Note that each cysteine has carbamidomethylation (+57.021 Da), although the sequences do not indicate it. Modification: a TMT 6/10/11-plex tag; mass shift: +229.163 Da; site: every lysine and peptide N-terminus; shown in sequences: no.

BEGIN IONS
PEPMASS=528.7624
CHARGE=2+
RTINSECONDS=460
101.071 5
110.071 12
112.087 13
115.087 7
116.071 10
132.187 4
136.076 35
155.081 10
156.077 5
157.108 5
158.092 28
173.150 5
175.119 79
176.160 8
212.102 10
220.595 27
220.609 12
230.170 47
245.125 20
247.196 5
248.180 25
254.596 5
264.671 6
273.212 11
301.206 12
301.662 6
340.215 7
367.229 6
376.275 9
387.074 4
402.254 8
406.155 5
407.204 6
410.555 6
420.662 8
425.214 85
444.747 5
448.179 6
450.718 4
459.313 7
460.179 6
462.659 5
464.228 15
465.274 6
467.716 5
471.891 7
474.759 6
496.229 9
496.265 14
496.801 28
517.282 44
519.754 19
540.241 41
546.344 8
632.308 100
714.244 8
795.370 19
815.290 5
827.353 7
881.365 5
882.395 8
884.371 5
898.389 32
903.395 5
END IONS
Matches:
1. ATDDYSR (high, 98%)
Molecular formula: C41[13C]4H70N11[15N]O17
Calculated mass: 1055.5086 Da
Precursor mass error: +1.5 ppm
Explained intensity: 59%
From protein: Tetratricopeptide repeat protein (DQK91_09365, A0A6P1ZHP8)
Position in protein: 222-228
Protein's organism: Oceanidesulfovibrio marinus
Residues whose order the peaks leave open: none
Interpreted peaks:
b4+	632.31
y3+	425.21
y1+	175.12
tag ion	230.17
b3+	517.28
y4+	540.24
Y immonium	136.08
y1-NH3+	158.09
y2-NH3+	245.13
prec-H2O++	519.75
b5+	795.37
R-NH3 immonium	112.09
b1+	301.21
a1+	273.21
b6+	882.40
b2+	402.25
y3-H2O+	407.20
y1-H2O+	157.11

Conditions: Derived from Oceanidesulfovibrio marinus. Digestion: trypsin. Tandem mass spectra were obtained on Q Exactive Plus by means of HCD fragmentation.